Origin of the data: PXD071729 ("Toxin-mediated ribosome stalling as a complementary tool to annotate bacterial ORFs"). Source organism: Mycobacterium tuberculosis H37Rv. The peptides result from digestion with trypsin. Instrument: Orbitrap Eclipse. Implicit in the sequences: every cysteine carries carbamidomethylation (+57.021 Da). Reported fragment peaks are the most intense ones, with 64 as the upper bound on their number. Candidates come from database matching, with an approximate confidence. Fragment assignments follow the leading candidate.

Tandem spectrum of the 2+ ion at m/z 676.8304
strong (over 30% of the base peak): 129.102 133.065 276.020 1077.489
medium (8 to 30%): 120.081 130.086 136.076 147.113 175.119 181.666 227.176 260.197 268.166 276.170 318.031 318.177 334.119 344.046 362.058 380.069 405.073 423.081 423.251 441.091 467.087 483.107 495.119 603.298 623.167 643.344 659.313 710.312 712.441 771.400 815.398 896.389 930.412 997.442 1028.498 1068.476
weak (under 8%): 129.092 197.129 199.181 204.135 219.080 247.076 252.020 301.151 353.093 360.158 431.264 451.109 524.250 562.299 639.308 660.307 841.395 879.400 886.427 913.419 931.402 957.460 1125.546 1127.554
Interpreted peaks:
m/z 120.081: immonium F
m/z 129.102: y1-H2O+
m/z 130.086: y1-NH3+
m/z 136.076: immonium Y
m/z 147.113: y1+
m/z 260.197: y2+
m/z 276.170: b2+
m/z 603.298: y10++
m/z 643.344: y5+
m/z 710.312: b6+
m/z 815.398: y7+
m/z 1077.489: y9+
Rank 1: FKFDGDGYYLK, high, 99%
Mods: none; Calculated monoisotopic mass: 1351.6449 Da; Precursor mass error: +1.0 ppm; Share of listed intensity explained: 34%; Cleavages seen: 6 of 10; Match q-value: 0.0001; Protein match: DNA polymerase III subunit alpha (dnaE1, P9WNT7); Location: 256-266; Observed mass: 1351.646 Da
Further peaks fit a co-eluting peptide: LLVAADPDAELAR/2 at m/z 677.37, with y1+ 175.119, b2+ 227.176, y7+ 771.400, y8+ 886.427, y9+ 957.460, y10+ 1028.498